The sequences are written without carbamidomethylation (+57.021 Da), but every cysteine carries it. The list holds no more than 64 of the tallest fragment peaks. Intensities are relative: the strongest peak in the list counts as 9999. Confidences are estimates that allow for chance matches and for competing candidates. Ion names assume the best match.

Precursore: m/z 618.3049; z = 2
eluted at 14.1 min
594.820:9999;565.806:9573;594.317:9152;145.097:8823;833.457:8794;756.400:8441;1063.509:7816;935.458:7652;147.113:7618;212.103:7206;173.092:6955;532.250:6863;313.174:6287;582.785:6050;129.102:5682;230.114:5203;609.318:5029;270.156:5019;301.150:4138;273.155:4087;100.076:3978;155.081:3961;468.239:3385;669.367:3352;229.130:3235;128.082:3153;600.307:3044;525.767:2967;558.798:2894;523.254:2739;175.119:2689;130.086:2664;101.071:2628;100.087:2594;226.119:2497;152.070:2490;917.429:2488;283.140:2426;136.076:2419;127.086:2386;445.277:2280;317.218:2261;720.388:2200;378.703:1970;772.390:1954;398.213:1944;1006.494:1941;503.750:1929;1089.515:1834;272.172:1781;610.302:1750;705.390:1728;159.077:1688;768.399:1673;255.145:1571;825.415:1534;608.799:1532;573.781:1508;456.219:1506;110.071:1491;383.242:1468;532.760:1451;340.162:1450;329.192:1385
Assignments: none made
Sequences that fit: not identified

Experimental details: Species sampled: Marchantia polymorpha. Recorded for this sample: run type: fraction series; material: thallus with rhizoids; pooled conditions: Tak-1, Tak-2, Mpfer-1, Mpmri-1; extract: strong cation exchange fractionation; fraction: SCX fraction 8. Digested with trypsin. Instrument: Q Exactive Plus, HCD.